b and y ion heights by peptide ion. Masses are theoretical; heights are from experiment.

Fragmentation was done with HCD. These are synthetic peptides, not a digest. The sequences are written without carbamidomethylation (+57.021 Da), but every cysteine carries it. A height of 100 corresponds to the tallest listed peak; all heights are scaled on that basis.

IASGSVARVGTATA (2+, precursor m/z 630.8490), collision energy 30
```text
pk 185.128 69 (b2)
pk 191.103 37 (y2)
pk 272.160 14 (b3)
pk 329.182 4 (b4)
pk 420.209 3 (y5)
pk 500.283 4 (b11²⁺)
pk 519.277 5 (y6)
pk 586.320 10 (b7)
pk 675.378 17 (y7)
pk 742.421 12 (b8)
pk 746.416 48 (y8)
pk 841.489 8 (b9)
pk 845.484 28 (y9)
pk 932.516 19 (y10)
pk 989.537 29 (y11)
pk 999.558 8 (b11)
pk 1070.595 18 (b12)
pk 1076.569 100 (y12)
pk 1147.607 31 (y13)
```

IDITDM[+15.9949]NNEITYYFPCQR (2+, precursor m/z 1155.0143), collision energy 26
```text
pk 175.119 3 (y1)
pk 303.178 2 (y2)
pk 463.208 2 (y3)
pk 560.261 100 (y4)
pk 705.312 2 (b6)
pk 707.329 58 (y5)
pk 819.355 2 (b7)
pk 870.393 34 (y6)
pk 933.398 2 (b8)
pk 1033.456 22 (y7)
pk 1040.959 2 (y16²⁺)
pk 1062.441 10 (b9)
pk 1134.504 35 (y8)
pk 1175.525 9 (b10)
pk 1247.588 13 (y9)
pk 1276.573 5 (b11)
pk 1376.630 5 (y10)
pk 1439.636 2 (b12)
pk 1490.673 2 (y11)
pk 1602.699 6 (b13)
```

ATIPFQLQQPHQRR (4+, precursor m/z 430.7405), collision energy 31
```text
pk 173.092 15 (b2)
pk 175.119 25 (y1)
pk 298.672 3 (y4²⁺)
pk 347.199 37 (y5²⁺)
pk 383.229 8 (b4)
pk 411.228 17 (y6²⁺)
pk 475.257 41 (y7²⁺)
pk 478.929 17 (y11³⁺)
pk 531.799 100 (y8²⁺)
pk 595.829 90 (y9²⁺)
pk 596.338 49 (y4)
pk 658.356 2 (b6)
pk 669.363 89 (y10²⁺)
pk 693.390 3 (y5)
pk 717.889 29 (y11²⁺)
```

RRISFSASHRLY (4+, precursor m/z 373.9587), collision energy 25
```text
pk 182.081 2 (y1)
pk 294.666 5 (y4²⁺)
pk 295.165 2 (y2)
pk 330.701 2 (b5²⁺)
pk 338.182 2 (y5²⁺)
pk 373.701 1 (y6²⁺)
pk 374.217 100 (b6²⁺)
pk 400.223 7 (b10³⁺)
pk 409.735 8 (b7²⁺)
pk 437.918 2 (b11³⁺)
pk 451.266 6 (y3)
pk 453.251 6 (b8²⁺)
pk 588.325 6 (y4)
pk 675.357 3 (y5)
```

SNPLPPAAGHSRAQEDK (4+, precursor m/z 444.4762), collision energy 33
```text
pk 147.113 13 (y1)
pk 202.082 30 (b2)
pk 262.140 15 (y2)
pk 299.135 3 (b3)
pk 324.162 3 (y8³⁺)
pk 391.182 2 (y3)
pk 412.219 2 (b4)
pk 417.209 5 (y7²⁺)
pk 422.878 31 (y12³⁺)
pk 455.229 63 (y13³⁺)
pk 485.739 4 (y8²⁺)
pk 514.249 9 (y9²⁺)
pk 549.768 19 (y10²⁺)
pk 585.286 27 (y11²⁺)
pk 590.278 3 (y5)
pk 633.813 100 (y12²⁺)
pk 682.339 49 (y13²⁺)
pk 833.411 5 (y7)
pk 970.470 3 (y8)
pk 1027.492 5 (y9)
pk 1098.529 3 (y10)
pk 1169.566 3 (y11)
pk 1266.619 3 (y12)
```

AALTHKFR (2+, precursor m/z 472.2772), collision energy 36
```text
pk 143.081 25 (b2)
pk 175.119 49 (y1)
pk 256.166 17 (b3)
pk 294.174 64 (y4²⁺)
pk 322.187 27 (y2)
pk 344.698 36 (y5²⁺)
pk 401.240 14 (y6²⁺)
pk 436.759 8 (y7²⁺)
pk 450.282 66 (y3)
pk 587.341 78 (y4)
pk 688.389 100 (y5)
pk 801.473 43 (y6)
```

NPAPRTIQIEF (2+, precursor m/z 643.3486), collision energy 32
```text
pk 166.086 63 (y1)
pk 212.103 55 (b2)
pk 283.140 23 (b3)
pk 295.129 8 (y2)
pk 375.716 5 (b7²⁺)
pk 380.193 4 (b4)
pk 408.213 3 (y3)
pk 439.746 33 (b8²⁺)
pk 496.288 3 (b9²⁺)
pk 560.809 5 (b10²⁺)
pk 637.342 4 (b6)
pk 750.426 22 (b7)
pk 878.484 94 (b8)
pk 991.568 37 (b9)
pk 1003.557 100 (y8)
pk 1074.594 20 (y9)
pk 1120.611 19 (b10)
```